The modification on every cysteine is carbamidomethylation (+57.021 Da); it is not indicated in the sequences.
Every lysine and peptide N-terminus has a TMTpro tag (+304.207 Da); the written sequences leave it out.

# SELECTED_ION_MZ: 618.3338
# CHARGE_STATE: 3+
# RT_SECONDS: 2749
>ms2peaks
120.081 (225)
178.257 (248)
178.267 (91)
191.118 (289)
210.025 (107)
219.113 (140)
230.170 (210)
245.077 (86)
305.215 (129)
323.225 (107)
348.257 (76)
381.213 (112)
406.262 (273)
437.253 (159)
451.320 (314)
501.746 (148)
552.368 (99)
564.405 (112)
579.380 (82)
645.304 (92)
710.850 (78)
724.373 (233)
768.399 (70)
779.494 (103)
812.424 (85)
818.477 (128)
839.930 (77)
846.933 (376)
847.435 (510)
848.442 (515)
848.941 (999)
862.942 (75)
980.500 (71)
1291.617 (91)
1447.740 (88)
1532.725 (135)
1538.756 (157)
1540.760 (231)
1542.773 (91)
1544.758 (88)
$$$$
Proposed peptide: no confident match
Neutral mass: 1851.980 Da

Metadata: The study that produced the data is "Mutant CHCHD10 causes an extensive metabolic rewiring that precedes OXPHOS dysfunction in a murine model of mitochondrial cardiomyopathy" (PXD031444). Organism(s): Mus musculus. Experimental condition: material: heart. For digestion, trypsin was used. Instrument: Orbitrap Fusion Lumos; fragmentation: HCD.